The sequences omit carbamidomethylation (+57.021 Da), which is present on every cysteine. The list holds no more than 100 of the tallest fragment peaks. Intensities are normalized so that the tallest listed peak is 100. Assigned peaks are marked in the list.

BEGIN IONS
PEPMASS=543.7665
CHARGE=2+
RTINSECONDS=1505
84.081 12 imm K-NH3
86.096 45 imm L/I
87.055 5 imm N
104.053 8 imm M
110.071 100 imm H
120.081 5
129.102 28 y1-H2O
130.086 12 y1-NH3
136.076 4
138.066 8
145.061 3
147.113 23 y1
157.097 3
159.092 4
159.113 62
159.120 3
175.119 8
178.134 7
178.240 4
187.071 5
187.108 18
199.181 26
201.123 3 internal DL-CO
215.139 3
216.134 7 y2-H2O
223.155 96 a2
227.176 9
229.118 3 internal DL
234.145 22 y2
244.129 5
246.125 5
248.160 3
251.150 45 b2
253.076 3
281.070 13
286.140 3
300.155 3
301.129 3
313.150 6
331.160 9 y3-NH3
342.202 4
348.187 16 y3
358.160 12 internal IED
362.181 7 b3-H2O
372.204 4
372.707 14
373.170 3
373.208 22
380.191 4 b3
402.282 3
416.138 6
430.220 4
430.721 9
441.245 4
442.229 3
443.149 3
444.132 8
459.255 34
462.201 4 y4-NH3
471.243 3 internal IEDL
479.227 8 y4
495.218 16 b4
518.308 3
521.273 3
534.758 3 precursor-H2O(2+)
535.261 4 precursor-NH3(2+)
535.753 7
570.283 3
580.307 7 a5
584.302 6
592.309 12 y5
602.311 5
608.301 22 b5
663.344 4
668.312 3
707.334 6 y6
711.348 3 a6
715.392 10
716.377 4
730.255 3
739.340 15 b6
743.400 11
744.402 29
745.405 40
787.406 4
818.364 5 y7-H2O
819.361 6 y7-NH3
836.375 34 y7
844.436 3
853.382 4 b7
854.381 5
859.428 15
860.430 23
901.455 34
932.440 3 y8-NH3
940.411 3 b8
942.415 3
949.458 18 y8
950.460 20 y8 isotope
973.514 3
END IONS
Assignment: HIEDLMNSK
Assignment confidence: confident
Modifications: none
Chemical formula: C45H75N13O16S
Precursor error: +0.8 ppm
Matched intensity: 54%
Bonds covered: 8 of 8
Residues whose order the peaks leave open: none

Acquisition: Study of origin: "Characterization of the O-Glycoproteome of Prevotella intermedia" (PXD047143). The sample material stems from Prevotella intermedia ATCC 25611 = DSM 20706. The sample: strain: ATCC 25611. Digestion was done with trypsin. Setup: Orbitrap Fusion Lumos, HCD.